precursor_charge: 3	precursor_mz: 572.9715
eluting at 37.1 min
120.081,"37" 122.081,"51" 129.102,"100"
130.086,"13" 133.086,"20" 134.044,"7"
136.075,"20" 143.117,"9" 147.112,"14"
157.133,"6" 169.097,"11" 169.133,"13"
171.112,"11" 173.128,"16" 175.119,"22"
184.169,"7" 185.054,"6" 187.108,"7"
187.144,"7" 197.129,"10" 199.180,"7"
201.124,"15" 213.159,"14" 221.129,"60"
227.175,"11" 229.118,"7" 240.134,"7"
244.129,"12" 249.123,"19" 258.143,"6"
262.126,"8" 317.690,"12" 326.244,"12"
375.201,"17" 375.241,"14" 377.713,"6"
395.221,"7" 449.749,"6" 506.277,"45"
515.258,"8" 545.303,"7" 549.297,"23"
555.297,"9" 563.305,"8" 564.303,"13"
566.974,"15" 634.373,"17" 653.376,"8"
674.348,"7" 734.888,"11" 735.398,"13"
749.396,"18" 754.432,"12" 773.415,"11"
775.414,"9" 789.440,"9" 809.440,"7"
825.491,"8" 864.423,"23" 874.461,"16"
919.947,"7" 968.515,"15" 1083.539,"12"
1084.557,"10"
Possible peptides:
1) APNRTITVDDKMSLR (0.99)
Modified residues: none
Formula: C71H125N23O24S
Precursor mass error: -3.6 ppm
Cleavages seen: 9 of 14
From protein: Tyrosine-protein kinase JAK1 (JAK1, P23458)
Residues: 90-104
Protein's organism: Homo sapiens
Measured neutral mass: 1715.893 Da
Ions assigned: b2 (169.097) | y1 (175.119) | y5++ (317.690) | y6++ (375.201) | b7++ (377.713) | y4 (506.277) | y14+++ (549.297) | precursor-H2O+++ (566.974) | y5 (634.373) | b6 (653.376) | y6 (749.396) | y7 (864.423) | b9 (968.515) | b10 (1083.539)

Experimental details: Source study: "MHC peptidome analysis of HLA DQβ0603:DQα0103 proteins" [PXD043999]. Taxon: Homo sapiens. HLA-DQ peptides eluted from purified protein, C18 cartridge cleanup (0.1% TFA wash, 50% acetonitrile elution), nanoLC C18 60 min gradient, Q Exactive data-dependent CID MS/MS, label free. The sample: material: EBV-transformed B cell line, HLA-DQ peptidome. Protease: none. The fragmentation method was HCD, and the measurements were made on Q Exactive.